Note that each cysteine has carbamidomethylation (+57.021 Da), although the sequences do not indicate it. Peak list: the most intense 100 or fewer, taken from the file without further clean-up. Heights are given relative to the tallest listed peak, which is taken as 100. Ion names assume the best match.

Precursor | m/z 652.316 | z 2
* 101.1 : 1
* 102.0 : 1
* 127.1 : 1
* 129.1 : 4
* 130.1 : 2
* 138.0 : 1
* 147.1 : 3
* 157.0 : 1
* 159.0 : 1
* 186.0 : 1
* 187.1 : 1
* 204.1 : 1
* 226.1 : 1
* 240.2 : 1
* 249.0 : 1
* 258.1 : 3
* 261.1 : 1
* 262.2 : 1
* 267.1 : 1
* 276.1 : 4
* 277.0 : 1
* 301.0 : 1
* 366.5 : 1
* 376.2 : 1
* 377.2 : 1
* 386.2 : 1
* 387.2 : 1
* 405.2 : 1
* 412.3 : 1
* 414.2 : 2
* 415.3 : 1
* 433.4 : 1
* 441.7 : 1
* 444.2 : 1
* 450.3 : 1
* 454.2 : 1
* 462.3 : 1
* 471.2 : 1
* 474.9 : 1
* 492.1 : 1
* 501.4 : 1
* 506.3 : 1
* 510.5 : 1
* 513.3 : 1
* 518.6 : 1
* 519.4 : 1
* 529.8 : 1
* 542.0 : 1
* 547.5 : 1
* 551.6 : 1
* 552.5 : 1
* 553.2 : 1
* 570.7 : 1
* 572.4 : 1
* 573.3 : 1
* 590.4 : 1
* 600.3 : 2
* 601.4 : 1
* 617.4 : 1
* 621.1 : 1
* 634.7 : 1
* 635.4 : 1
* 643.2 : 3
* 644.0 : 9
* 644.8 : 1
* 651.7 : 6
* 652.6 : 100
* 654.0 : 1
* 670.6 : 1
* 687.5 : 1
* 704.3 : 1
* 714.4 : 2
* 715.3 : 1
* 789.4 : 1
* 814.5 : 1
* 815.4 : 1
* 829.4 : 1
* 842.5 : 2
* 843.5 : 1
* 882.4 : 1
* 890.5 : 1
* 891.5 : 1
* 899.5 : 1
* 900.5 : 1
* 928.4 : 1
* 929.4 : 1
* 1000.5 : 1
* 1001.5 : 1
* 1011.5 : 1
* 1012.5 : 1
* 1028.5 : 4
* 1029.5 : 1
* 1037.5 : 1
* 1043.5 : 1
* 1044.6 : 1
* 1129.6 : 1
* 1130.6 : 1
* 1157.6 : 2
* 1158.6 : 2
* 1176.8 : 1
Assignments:
a1 129.1
y1 147.1
y2-H2O 258.1
y2 276.1
a4 386.2
y3-H2O 387.2
y3 405.2
b4 414.2
b4 isotope 415.3
y4-H2O 444.2
b9++ 450.3
y4 462.3
y5 590.4
b6 600.3
b6 isotope 601.4
p-H2O++ 643.2
y6 704.3
b7 714.4
b7 isotope 715.3
a8 814.5
y7-H2O 815.4
b8 842.5
b8 isotope 843.5
b9-NH3 882.4
y8 890.5
y8 isotope 891.5
b9 899.5
b9 isotope 900.5
a10 1000.5
b10-NH3 1011.5
b10-NH3 isotope 1012.5
b10 1028.5
b10 isotope 1029.5
b11 1157.6
Suggested sequence: RGSIGENQGEEK
Reliability: confident
Monoisotopic mass: 1302.6164 Da | Matched intensity: 23% | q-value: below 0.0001 | Order taken from the database: R1-I4, G5-E6

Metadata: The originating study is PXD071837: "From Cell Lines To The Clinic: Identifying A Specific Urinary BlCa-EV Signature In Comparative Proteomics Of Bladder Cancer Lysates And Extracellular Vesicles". The sample under study is from Homo sapiens. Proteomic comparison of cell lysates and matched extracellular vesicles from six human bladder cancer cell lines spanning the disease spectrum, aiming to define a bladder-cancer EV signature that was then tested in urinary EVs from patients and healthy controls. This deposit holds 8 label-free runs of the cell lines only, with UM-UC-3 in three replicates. Protease for the digest: trypsin. Instrument and fragmentation method: Orbitrap Eclipse, HCD. Fragment m/z values are accurate only to about 0.5.